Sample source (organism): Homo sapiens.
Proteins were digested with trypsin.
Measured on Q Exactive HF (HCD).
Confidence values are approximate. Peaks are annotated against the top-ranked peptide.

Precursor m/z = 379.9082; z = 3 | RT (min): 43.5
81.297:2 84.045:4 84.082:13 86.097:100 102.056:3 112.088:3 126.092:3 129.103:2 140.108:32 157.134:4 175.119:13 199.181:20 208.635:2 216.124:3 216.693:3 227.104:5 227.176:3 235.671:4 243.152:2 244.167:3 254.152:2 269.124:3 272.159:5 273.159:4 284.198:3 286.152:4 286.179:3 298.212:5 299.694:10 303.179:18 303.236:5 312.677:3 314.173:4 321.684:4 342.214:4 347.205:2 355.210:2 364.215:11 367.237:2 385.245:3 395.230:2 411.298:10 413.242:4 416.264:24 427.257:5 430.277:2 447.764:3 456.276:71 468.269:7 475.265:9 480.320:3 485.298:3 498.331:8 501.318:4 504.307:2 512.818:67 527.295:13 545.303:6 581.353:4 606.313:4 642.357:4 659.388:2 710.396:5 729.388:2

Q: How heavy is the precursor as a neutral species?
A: 1136.703 Da, the result of (m/z minus 1.00728) times 3.

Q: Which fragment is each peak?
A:
175.119 y1
485.298 y4
243.152 y4^2
299.694 y5^2
364.215 y6^2
456.276 y7^2
512.818 y8^2
342.214 y8^3
227.176 b2
411.298 b3
468.269 y4-NH3
581.353 y5-NH3
710.396 y6-NH3
355.210 y6-H2O^2
447.764 y7-NH3^2
504.307 y8-NH3^2
199.181 a2
286.179 K(prop)E-CO internal
298.212 LK(prop) internal
314.173 K(prop)E internal
427.257 LK(prop)E internal
84.045 imm. E-H2O
86.097 imm. L/I
102.056 imm. E
112.088 imm. R-NH3

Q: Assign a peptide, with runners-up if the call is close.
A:
1) LLK(prop)ELPRGR: 90%